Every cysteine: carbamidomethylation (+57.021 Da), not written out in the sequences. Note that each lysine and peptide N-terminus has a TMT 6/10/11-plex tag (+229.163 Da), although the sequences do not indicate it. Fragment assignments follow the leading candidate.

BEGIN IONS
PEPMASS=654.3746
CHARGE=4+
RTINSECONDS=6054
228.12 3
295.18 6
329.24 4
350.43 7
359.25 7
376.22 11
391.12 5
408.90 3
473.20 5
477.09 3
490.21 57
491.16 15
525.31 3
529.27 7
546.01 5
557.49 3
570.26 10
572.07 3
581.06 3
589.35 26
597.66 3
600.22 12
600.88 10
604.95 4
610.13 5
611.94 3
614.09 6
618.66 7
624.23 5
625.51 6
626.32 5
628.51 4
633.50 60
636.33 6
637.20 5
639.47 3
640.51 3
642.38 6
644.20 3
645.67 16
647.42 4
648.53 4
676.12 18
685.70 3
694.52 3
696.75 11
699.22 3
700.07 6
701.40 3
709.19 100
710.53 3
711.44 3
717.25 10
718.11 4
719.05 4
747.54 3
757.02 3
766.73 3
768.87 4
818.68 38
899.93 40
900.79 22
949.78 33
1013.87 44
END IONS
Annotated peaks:
376.22: y1 +K
490.21: y2 +N
589.35: y3 +V
717.25: y4 +Q
711.44: b10 2+
768.87: b11 2+ +D
818.68: b12 2+ +V
899.93: b13 2+ +Y
949.78: b14 2+ +V
1013.87: b15 2+ +Q
491.16: y2 iso1
718.11: y4 iso1
Candidate: LQTNPLQHLFDVYVQVNK - secure, 99%
Intensity explained: 39%; Source protein: Probable arginine--tRNA ligase, mitochondrial (Rars2, Q3U186); Position in protein: 194-211; Species: Mus musculus; Precursor neutral mass: 2613.469 Da; Stretches of unproven order: L1-F10

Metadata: Organism(s): Mus musculus. The digesting enzyme was trypsin. Ion dissociation was performed by CID. Fragment tolerance: 0.5 m/z.